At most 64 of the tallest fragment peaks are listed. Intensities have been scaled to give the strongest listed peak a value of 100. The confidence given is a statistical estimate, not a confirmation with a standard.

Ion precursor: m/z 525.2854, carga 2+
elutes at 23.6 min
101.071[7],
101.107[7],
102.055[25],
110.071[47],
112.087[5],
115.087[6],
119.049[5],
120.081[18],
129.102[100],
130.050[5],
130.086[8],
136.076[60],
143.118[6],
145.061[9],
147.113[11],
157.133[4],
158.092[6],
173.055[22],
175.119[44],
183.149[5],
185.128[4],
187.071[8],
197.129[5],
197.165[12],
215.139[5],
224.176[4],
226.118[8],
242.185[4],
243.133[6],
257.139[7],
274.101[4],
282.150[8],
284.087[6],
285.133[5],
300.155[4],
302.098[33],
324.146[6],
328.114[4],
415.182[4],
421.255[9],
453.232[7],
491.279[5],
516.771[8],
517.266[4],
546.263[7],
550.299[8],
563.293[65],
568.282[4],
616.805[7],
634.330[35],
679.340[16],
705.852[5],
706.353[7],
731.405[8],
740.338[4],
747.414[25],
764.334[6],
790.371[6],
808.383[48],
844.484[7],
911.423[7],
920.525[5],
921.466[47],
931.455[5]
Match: KLEEEFVR
Match confidence: 99%
Calculated mass: 1048.5553 Da | Mass error: +0.9 ppm | Matched intensity: 29% | Backbone bonds with an ion: 6 of 7
Peaks accounted for:
m/z 808.383: y6
m/z 921.466: y7
m/z 175.119: y1
m/z 102.055: immonium E
m/z 120.081: immonium F
m/z 679.340: y5
m/z 421.255: y3
m/z 550.299: y4
m/z 516.771: parent-NH3 2+
m/z 101.107: a1
m/z 158.092: y1-NH3
m/z 790.371: y6-H2O
m/z 112.087: immonium R-NH3
m/z 242.185: b2
m/z 224.176: b2-H2O

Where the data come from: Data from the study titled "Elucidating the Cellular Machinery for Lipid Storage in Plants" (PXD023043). Organism(s): Nicotiana benthamiana. Peptides were generated by digestion with trypsin. Instrument of acquisition: Q Exactive.